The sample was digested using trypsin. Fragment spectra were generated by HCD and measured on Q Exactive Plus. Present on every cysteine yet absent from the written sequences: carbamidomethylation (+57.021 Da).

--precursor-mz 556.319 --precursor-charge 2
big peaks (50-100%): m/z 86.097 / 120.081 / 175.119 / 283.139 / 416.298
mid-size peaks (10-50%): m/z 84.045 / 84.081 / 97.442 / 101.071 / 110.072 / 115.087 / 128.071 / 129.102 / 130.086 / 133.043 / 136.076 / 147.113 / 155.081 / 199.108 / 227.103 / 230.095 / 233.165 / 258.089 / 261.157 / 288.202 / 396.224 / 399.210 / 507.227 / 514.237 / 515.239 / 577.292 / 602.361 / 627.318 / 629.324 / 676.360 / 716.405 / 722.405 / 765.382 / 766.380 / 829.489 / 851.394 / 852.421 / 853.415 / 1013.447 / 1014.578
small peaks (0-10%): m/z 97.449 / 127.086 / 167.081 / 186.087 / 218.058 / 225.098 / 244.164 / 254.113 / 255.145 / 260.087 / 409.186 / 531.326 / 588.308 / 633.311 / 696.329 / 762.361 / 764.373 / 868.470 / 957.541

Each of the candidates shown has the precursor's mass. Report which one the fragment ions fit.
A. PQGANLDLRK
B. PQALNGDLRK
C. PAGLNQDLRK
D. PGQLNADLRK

Chosen: D (PGQLNADLRK).

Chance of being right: 0.90
Peak labels:
Imm-Q-NH3 84.045
Imm-K-NH3 84.081
Imm-L/I 86.097
Imm-Q 101.071
a2 127.086
y1-H2O 129.102
y1-NH3 130.086
y1 147.113
b2 155.081
a3 255.145
b3 283.139
b4 396.224
y3 416.298
y4 531.326
y5 602.361
b7 696.329
y6 716.405
y7 829.489
y8 957.541
y9 1014.578